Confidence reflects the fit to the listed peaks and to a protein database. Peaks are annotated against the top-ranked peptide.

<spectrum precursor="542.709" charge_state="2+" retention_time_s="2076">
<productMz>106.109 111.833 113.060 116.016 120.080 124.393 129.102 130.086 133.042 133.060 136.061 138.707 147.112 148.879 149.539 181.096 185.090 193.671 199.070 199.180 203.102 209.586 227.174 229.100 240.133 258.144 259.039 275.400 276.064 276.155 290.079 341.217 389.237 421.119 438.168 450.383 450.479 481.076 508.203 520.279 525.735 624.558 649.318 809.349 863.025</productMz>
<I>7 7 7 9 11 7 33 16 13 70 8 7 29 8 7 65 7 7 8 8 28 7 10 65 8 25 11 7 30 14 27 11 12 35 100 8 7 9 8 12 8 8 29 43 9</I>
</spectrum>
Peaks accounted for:
129.102: y1-H2O
130.086: y1-NH3
133.042: Imm-C(cam)
147.112: y1
258.144: y2-H2O
276.064: b2
276.155: y2
389.237: y3
421.119: int. C[Carbamidomethyl]EM
520.279: y4
649.318: y5
809.349: y6
Sequence: DC[Carbamidomethyl]C[Carbamidomethyl]EMIEK
ID confidence: near certain, 99%
Modifications: carbamidomethylation on C2 and carbamidomethylation on C3; Elemental formula: C41H69N11O17S3; Monoisotopic mass: 1083.4035 Da; Explained intensity: 34%; Backbone bonds with an ion: 6 of 7; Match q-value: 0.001; Protein's organism: Brugia malayi; Neutral mass: 1083.403 Da; Residues the ladder does not order: D1-C2

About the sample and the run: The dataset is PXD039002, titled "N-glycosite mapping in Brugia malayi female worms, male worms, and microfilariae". Source species: Brugia malayi. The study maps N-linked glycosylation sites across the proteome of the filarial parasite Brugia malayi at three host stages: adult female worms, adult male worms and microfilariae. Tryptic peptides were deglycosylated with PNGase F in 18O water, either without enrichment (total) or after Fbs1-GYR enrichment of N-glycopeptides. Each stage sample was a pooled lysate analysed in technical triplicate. Recorded for this sample: material: whole worms; time: adult female; treatment: PNGase F deglycosylation in 18O water; extract: total tryptic peptides (no enrichment). Proteins were proteolysed with trypsin. Instrument used: Q Exactive. Fragmentation used: HCD.